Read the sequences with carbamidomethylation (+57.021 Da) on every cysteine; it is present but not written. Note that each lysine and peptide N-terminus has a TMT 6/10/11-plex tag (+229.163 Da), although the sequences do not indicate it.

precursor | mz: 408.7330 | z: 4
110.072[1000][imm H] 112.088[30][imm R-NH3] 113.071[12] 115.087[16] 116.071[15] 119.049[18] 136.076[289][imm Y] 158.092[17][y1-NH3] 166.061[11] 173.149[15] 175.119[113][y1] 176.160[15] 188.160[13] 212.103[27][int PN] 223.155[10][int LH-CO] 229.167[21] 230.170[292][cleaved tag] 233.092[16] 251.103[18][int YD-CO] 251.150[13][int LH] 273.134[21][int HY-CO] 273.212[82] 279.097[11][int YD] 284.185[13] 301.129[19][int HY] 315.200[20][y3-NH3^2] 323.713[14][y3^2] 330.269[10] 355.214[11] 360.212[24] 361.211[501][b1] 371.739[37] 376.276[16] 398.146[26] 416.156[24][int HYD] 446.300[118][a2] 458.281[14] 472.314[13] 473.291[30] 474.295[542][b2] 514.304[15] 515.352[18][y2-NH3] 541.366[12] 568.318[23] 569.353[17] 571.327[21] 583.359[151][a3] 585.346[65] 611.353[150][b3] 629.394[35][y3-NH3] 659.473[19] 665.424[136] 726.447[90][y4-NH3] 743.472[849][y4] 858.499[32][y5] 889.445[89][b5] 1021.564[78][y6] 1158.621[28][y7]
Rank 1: MLHYDPNKR - near certain
Modifications: only the fixed ones
Chemical formula: C67[13C]8H120N18[15N]2O18S
Share of listed intensity explained: 86%
Cleavage: one end was not made by the enzyme
Order taken from the database: N7-K8

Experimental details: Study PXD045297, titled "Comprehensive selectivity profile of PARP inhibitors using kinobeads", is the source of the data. Sample organism: Homo sapiens. Protease used: trypsin.